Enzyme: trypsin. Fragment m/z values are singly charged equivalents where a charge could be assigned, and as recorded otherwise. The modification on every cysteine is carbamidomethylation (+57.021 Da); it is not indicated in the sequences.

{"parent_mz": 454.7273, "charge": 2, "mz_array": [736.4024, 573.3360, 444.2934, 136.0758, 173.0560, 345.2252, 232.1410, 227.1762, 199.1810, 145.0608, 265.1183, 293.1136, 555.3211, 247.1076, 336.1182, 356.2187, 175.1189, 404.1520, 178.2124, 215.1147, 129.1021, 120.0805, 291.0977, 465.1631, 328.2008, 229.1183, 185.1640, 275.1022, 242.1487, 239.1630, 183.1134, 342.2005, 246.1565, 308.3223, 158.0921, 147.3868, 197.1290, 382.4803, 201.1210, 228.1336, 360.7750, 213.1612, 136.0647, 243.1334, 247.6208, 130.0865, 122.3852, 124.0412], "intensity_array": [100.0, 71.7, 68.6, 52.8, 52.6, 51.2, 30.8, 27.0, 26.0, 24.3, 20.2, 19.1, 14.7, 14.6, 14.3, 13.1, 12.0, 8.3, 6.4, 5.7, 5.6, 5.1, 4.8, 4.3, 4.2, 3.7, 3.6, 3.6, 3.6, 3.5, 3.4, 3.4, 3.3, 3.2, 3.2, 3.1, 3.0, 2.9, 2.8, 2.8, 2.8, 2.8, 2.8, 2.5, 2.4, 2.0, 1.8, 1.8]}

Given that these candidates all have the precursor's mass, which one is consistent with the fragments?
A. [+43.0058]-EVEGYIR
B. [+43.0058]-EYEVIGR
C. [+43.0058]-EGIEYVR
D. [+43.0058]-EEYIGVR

B; [+43.0058]-EYEVIGR. How many b and y ions does each candidate match? 3 for A, 9 for B, 3 for C and 5 for D.

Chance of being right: 90%
Ion assignments: imm Y 136.08, a1 145.06, y1-NH3 158.09, b1 173.06, y1 175.12, int. VI-CO 185.16, int. VI 213.16, y2-NH3 215.11, int. EV 229.12, y2 232.14, int. YE-CO 265.12, int. YE-H2O 275.10, int. YE 293.11, y3-NH3 328.20, b2 336.12, int. EVI 342.20, y3 345.23, y4 444.29, b3 465.16, y5-H2O 555.32, y5 573.34, y6 736.40